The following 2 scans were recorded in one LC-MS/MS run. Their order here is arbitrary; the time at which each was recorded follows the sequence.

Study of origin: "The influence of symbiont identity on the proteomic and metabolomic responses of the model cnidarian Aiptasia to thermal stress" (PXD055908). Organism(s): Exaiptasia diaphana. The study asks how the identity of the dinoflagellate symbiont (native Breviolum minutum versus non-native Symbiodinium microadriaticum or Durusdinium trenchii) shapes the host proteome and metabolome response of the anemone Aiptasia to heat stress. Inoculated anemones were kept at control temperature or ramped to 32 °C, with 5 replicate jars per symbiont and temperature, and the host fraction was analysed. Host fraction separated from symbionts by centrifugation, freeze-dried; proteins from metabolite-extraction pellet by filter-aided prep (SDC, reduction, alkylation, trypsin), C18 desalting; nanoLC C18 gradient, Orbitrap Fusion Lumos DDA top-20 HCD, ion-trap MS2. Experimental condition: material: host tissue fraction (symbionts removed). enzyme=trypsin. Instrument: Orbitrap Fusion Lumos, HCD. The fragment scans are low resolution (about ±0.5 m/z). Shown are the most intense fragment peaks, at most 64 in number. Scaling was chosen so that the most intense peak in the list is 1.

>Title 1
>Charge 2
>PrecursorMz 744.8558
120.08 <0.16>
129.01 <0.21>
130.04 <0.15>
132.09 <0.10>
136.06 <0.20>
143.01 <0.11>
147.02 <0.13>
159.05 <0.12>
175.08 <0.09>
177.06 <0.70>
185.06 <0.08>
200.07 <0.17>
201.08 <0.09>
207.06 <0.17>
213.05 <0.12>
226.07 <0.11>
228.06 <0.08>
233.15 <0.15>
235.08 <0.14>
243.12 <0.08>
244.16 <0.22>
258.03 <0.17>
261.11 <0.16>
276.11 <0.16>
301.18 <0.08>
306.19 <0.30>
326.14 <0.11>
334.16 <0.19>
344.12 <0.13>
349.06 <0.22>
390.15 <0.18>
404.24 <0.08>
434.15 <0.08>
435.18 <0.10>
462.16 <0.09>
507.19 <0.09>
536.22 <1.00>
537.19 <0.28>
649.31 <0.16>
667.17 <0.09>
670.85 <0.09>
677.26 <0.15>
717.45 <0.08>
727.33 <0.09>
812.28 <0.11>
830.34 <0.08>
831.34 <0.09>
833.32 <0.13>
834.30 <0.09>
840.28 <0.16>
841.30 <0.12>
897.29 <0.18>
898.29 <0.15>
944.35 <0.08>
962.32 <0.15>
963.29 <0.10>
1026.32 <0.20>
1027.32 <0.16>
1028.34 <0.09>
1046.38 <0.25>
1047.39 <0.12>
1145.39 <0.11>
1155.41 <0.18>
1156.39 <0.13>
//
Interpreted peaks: 147.02 -> y_1 +K, 276.11 -> y_2 +E, 536.22 -> y_4 +PY, 649.31 -> y_5 +I, 812.28 -> y_6 +Y, 1155.41 -> y_9 +TNQ, 334.16 -> b_2 +[+57.0215]-FE, 435.18 -> b_3 +T, 677.26 -> b_5 +NQ, 840.28 -> b_6 +Y, 129.01 -> y_1-H2O, 177.06 -> a_1, 306.19 -> a_2, 120.08 -> Imm-F, 136.06 -> Imm-Y, 537.19 -> y_4 M+1, 1156.39 -> y_9 M+1
Ranking:
#1 [+57.0215]-FETNQYIPYEK, probability 85%
RT: 57.7 min

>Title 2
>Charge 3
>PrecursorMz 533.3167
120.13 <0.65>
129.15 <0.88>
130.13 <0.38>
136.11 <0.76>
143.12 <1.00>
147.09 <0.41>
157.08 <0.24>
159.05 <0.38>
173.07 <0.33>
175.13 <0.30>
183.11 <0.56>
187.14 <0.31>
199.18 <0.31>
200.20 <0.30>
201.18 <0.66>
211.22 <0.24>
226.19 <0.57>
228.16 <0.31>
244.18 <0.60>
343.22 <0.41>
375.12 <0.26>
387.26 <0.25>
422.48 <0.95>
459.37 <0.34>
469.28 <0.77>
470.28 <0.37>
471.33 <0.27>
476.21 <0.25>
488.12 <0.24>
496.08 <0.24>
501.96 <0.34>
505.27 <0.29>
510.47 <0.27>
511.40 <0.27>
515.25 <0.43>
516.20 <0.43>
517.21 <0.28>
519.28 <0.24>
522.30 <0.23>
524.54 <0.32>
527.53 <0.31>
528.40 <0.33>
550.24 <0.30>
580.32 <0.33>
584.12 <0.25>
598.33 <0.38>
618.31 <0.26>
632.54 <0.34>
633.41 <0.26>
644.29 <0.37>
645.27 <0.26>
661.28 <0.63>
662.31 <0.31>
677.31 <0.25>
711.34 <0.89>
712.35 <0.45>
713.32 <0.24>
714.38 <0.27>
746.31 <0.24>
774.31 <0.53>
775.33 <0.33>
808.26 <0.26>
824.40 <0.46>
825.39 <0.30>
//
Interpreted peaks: 147.09 -> y_1 +K, 244.18 -> y_2 +P, 469.28 -> y_4 +PK, 598.33 -> y_5 +E, 711.34 -> y_6 +I, 824.40 -> y_7 +L, 714.38 -> y_13^2+, 228.16 -> b_2 +[+57.0215]-IG, 375.12 -> b_3 +F, 476.21 -> b_4 +T, 661.28 -> b_6 +GQ, 774.31 -> b_7 +L, 515.25 -> b_5-H2O, 143.12 -> a_1, 505.27 -> a_5, 527.53 -> precursor-H2O^3+, 120.13 -> Imm-F, 662.31 -> b_6 M+1, 712.35 -> y_6 M+1, 775.33 -> b_7 M+1, 825.39 -> y_7 M+1
Ranking:
#1 [+57.0215]-IGFTGQLLIEPKPK, probability 90%
RT: 62.5 min